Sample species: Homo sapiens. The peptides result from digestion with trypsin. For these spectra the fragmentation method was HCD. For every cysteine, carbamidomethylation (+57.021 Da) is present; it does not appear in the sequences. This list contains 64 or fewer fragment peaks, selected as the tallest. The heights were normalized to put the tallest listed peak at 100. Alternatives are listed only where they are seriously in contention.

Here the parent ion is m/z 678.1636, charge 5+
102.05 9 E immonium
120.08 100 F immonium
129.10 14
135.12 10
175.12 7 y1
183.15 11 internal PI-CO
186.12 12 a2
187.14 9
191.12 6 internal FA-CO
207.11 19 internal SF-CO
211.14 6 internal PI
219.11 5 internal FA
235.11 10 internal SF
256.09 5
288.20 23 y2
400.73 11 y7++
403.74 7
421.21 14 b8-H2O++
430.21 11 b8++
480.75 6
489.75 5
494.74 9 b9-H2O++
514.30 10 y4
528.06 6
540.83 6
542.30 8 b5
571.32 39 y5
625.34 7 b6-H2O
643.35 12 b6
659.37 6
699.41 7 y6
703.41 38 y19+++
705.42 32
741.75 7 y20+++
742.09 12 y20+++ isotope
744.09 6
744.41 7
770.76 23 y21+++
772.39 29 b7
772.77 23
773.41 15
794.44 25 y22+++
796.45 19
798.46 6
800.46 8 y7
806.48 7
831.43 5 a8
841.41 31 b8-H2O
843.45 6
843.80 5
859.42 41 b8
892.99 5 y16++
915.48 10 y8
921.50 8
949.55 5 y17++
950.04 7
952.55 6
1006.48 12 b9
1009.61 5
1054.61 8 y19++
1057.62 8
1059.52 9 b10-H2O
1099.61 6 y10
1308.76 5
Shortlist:
1. NVRTATESFASDPILYRPVAVALDTKGPEIR (0.99)
Modified residues: none; Formula: C150H244N42O47; Calculated mass: 3385.7994 Da; Mass error: -5.2 ppm; Share of listed intensity explained: 72%; Source protein: Pyruvate kinase PKM (PKM, P14618); Neutral mass: 3385.782 Da; Stretches of unproven order: N1-A5, P13-I14, Y16-V21, A22-L23, P28-E29